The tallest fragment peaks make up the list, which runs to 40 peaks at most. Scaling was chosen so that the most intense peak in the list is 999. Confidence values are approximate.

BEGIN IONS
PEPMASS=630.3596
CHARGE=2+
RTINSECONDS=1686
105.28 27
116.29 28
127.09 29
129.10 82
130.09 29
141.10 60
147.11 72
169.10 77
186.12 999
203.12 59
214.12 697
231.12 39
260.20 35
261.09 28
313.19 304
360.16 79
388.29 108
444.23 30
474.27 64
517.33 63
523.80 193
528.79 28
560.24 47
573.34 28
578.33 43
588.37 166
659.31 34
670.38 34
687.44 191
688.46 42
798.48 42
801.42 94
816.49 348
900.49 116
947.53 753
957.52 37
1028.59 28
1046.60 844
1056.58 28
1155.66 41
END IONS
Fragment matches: {"147.11": "y(1) +K", "260.20": "y(2) +I", "388.29": "y(3) +K", "517.33": "y(4) +E", "588.37": "y(5) +A", "687.44": "y(6) +V", "816.49": "y(7) +E", "947.53": "y(8) +M", "474.27": "y(8) 2+", "1046.60": "y(9) +V", "523.80": "y(9) 2+", "214.12": "b(2) +NV", "313.19": "b(3) +V", "444.23": "b(4) +M", "129.10": "y(1)-H2O", "130.09": "y(1)-NH3", "798.48": "y(7)-H2O", "1028.59": "y(9)-H2O", "186.12": "a(2)", "203.12": "internal VM-CO", "231.12": "internal VM", "261.09": "internal ME", "360.16": "internal VME"}
Assignment: NVVMEVAEKIK (confidence 0.99)
Molecular formula: C55H98N14O17S
Calculated monoisotopic mass: 1258.6955 Da
Precursor mass error: +7.2 ppm
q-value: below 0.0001
From protein: Sirohydrochlorin cobaltochelatase (cbiX, P61819)
Location: 18-28
Observed mass: 1258.705 Da
Residues whose order the peaks leave open: N1-V2

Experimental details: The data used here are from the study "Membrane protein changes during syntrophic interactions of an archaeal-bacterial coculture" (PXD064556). Species listed for the study: Nitratidesulfovibrio vulgaris str. Hildenborough and Methanococcus maripaludis S2. The sample: material: whole cells; medium: CCMA medium, anaerobic, 37 °C; time: stationary phase. The protease used was trypsin. Peptides were fragmented with HCD and the spectra were recorded on Orbitrap Exploris 480.